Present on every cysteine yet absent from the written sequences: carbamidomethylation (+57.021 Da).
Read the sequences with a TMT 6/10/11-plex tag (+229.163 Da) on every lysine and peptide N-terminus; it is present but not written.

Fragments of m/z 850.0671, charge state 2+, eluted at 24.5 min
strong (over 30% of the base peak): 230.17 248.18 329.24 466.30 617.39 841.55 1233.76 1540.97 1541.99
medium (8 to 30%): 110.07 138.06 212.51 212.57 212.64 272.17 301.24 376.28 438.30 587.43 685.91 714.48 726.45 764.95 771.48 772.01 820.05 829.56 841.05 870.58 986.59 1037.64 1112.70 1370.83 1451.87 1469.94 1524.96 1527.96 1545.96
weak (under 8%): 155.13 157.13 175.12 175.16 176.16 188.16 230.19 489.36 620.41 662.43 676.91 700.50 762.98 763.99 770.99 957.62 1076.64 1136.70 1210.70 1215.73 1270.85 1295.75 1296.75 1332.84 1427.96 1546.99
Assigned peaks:
175.12 y1
272.17 y2
870.58 y5
1112.70 y7
587.43 b1
829.56 b3
957.62 b4
1427.96 b6
714.48 b6^2
841.55 prec-17^2
230.17 tag ion
Candidate: KLEQLKPR
Reliability: very strong
Elemental formula: C69[13C]12H142N17[15N]3O18; Calculated monoisotopic mass: 1698.1125 Da; Precursor mass error: +4.2 ppm; Backbone bonds with an ion: 5 of 7; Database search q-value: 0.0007; Order taken from the database: L2-E3, L5-K6

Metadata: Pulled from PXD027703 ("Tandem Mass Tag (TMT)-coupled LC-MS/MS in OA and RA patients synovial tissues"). The biological source of the sample is Homo sapiens. The sample: run type: fraction series; material: synovial tissue; mixed groups: rheumatoid arthritis pools and osteoarthritis pools; extract: high pH reversed-phase peptide fraction. Digest: trypsin. Spectra were recorded on Q Exactive using HCD fragmentation.